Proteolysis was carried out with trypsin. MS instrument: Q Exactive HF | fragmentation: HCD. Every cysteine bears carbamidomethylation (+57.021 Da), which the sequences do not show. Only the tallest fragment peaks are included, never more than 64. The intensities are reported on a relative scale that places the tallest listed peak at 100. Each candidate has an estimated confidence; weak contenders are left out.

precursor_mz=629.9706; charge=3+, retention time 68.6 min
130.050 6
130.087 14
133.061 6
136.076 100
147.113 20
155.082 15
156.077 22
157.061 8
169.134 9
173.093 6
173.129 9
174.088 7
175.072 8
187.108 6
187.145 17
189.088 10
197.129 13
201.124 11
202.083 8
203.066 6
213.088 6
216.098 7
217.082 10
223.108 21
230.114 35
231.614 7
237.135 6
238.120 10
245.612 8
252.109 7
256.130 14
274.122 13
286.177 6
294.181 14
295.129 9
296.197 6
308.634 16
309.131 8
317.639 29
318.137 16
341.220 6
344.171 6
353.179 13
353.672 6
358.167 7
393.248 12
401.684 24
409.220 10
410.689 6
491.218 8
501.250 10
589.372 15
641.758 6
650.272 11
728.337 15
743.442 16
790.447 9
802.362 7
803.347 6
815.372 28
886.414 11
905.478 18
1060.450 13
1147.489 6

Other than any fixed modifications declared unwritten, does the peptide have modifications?
Yes, it carries deamidation on N10.

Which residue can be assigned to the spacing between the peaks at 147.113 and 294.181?
The step is 147.068; phenylalanine (F) has residue mass 147.068 and matches it.

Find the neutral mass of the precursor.
1886.890 Da; that is (m/z − 1.00728) times 3.

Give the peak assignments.
y1 +K (147.11) | y2 +F (294.18) | y3 +V (393.25) | y3++ (197.13) | y5 +PV (589.37) | y7 +SN (790.45) | y8 +N[Deamidated] (905.48) | b4++ (245.61) | b5++ +G (274.12) | b6++ +S (317.64) | b8++ +VS (410.69) | b12++ (650.27) | y1-NH3 (130.09) | b6-H2O++ (308.63) | b7-H2O++ (358.17) | b8-H2O (802.36) | b8-NH3 (803.35) | b8-H2O++ (401.68) | b12-NH3++ (641.76) | SN-CO internal (174.09) | N[Deamidated]S-CO internal (175.07) | SV internal (187.11) | SN internal (202.08) | N[Deamidated]S internal (203.07) | SQ internal (216.10) | PVV internal (296.20) | Y immonium (136.08)

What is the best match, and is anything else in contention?
HSQHGSVSYN[Deamidated]SNPVVFK [95%]

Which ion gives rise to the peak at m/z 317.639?
The signal at m/z 317.639 corresponds to b6++, namely the first 6 residues (HSQHGS), charge 2+.

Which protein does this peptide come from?
Filaggrin (FLG, P20930), residues 3993 to 4009.

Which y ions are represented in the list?
y1, y2, y3, y5, y7 and y8.